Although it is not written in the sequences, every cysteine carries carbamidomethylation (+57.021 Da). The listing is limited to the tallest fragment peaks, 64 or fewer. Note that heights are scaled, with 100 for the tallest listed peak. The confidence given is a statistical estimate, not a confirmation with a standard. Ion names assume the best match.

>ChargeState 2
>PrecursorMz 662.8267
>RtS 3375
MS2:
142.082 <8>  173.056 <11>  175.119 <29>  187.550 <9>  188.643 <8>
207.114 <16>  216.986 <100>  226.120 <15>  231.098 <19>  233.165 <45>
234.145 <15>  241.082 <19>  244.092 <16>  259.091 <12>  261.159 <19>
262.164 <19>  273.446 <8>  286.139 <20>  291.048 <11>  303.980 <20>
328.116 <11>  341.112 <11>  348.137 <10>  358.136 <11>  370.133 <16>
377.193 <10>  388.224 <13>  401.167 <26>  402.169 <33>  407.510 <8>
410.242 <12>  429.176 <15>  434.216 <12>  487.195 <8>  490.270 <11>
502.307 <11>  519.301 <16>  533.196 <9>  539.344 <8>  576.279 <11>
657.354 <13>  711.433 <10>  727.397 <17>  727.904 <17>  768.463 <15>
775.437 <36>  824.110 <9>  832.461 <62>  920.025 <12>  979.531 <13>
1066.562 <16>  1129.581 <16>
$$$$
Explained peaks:
ion	m/z
a2	231.098
y2	234.145
b2-H2O	241.082
b2	259.091
b3-H2O	328.116
y7^2	388.224
y9^2	490.270
y8-CH4SO	768.463
y7	775.437
y8	832.461
y9	979.531
y10	1066.562
Best match: EESFGPVM[Oxidation]VVSK
ID confidence: probable, 90%
Other candidates: none close
Modifications: oxidation on M8; Calculated monoisotopic mass: 1323.6381 Da; Explained intensity: 27%; Backbone bonds with an ion: 5 of 11; From protein: 10-formyltetrahydrofolate dehydrogenase (aldh1l2, A0A8M1RK21); Organism: Danio rerio; Order taken from the database: P6-V10, S11-K12

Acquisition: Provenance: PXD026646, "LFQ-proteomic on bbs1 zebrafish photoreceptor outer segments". Material from Danio rerio was analysed. Conditions of this sample: material: photoreceptor outer segments (retina); genotype: wild type sibling; time: adult, 5 months; extract: sucrose gradient enriched outer segments. Cleaved with trypsin. How were the spectra acquired? On Q Exactive HF, using HCD.